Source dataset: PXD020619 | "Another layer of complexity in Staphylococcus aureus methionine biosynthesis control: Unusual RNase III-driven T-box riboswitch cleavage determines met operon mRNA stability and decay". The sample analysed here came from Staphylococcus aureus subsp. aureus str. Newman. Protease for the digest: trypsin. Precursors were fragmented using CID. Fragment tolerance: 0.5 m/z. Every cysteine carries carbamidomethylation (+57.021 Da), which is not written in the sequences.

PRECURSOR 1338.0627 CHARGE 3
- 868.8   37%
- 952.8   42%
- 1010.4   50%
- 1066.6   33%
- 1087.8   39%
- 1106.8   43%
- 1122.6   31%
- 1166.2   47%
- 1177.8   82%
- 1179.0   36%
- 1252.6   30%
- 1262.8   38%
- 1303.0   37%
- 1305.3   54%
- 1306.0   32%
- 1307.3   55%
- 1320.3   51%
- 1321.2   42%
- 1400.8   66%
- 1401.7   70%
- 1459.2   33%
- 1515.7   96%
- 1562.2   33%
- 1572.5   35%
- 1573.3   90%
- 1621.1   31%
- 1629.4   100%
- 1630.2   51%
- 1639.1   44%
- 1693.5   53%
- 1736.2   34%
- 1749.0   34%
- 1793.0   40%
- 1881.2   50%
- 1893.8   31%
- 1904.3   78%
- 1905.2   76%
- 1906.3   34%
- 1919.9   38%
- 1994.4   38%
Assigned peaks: 1106.8: y9+, 1177.8: y10+, 1306.0: y11+, 1736.2: y15+, 1904.3: y17+, 952.8: y17++, 1010.4: y18++, 1066.6: y19++, 1401.7: y25++, 1459.2: y26++, 1515.7: y27++, 1629.4: y29++, 1693.5: y30++, 1793.0: y32++, 1262.8: y34+++, 1305.3: y35+++, 868.8: b8+, 1639.1: b15+, 1881.2: b17+, 1994.4: b18+, 1919.9: b35++, 1179.0: y10+ 13C, 1905.2: y17+ 13C
Best match: VQSLAQKLDLDISNIELIN[Deamidated]PATSELKAELVQSFVER
Chance of being right: 45%
Not ruled out: VQSLAQKLDLDISNIELINPATSELKAELVQSFVER picked at isotope +1 [15%]; VQSLAQKLDLDISN[Deamidated]IELINPATSELKAELVQSFVER [15%]; VQSLAQKLDLDISNIELINPATSELKAELVQ[Deamidated]SFVER [5%]